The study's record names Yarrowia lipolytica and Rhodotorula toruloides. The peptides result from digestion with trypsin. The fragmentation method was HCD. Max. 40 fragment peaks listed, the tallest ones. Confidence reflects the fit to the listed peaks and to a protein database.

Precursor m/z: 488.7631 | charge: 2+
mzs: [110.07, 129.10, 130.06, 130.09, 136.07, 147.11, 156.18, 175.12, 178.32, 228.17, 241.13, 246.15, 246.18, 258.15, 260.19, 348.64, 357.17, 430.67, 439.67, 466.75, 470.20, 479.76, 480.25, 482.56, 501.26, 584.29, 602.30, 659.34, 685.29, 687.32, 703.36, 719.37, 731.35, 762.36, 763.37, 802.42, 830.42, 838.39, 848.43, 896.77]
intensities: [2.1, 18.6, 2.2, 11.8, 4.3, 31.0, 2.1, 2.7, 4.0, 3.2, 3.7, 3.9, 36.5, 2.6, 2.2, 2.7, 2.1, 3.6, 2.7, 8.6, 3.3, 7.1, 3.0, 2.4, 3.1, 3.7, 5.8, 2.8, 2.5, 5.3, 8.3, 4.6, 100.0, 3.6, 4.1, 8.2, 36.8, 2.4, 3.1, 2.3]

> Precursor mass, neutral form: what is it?
First m/z − 1.00728, then × 2: 975.512 Da.

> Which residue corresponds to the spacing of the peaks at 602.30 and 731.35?
They sit 129.05 apart, and that matches glutamate (E) (residue mass 129.04).

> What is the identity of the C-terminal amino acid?
K (lysine).

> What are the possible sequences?
TRGWTEVK (0.95)

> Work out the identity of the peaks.
ion	m/z
y1-18	129.10
y1-17	130.09
y1	147.11
y2-18	228.17
b2-17	241.13
y2	246.18
b2	258.15
b6-18^2	357.17
p-18^2	479.76
p-17^2	480.25
b4	501.26
b5-18	584.29
b5	602.30
a6	703.36
y6	719.37
b6	731.35
a7	802.42
b7	830.42

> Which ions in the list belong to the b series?
b2, b4, b5, b6 and b7.

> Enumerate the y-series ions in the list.
y1, y2 and y6.